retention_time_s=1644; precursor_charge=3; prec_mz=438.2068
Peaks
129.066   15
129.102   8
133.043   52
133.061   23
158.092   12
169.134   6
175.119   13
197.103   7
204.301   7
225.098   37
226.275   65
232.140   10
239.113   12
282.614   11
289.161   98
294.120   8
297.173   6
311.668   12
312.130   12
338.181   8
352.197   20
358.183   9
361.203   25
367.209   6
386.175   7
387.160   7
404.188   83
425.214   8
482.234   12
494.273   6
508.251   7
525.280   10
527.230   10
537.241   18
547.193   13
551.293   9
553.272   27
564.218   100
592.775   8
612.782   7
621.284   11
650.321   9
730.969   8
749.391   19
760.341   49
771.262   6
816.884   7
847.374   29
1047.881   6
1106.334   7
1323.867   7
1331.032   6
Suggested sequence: AGLSHSPVC[Carbamidomethyl]N[Deamidated]GGR
Confidence: very strong
Other contenders: none in contention
Mods: carbamidomethylation on C9 and deamidation on N10; Monoisotopic mass: 1311.5990 Da; Matched intensity: 69%; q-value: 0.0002; Observed mass: 1311.599 Da; Order not shown by the fragments: L3-H5
Fragment assignments: 129.066 is b2, 133.043 is Imm-C(cam), 158.092 is y1-NH3, 175.119 is y1, 197.103 is int(SH-CO), 225.098 is int(SH), 232.140 is y2, 282.614 is y5++, 289.161 is y3, 294.120 is int(SHS-H2O), 312.130 is int(SHS), 338.181 is int(LSH), 386.175 is y4-H2O, 387.160 is y4-NH3, 404.188 is y4, 425.214 is int(LSHS), 525.280 is a6, 527.230 is y10-H2O++, 547.193 is y5-NH3, 553.272 is b6, 564.218 is y5, 592.775 is y11++, 612.782 is y12-NH3++, 621.284 is y12++, 650.321 is b7, 749.391 is b8, 760.341 is y7, 847.374 is y8

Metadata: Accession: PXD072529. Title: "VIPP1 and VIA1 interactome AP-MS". Species listed for the study: Synechocystis sp. PCC 6803 and Chlamydomonas reinhardtii. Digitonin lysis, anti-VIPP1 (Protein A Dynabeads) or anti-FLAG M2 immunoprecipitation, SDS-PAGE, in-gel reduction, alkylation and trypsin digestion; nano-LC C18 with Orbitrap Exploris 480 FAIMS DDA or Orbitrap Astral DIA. The sample: extract: co-immunoprecipitation eluate, in-gel trypsin digest. Digestion enzyme: trypsin. Fragmented using HCD.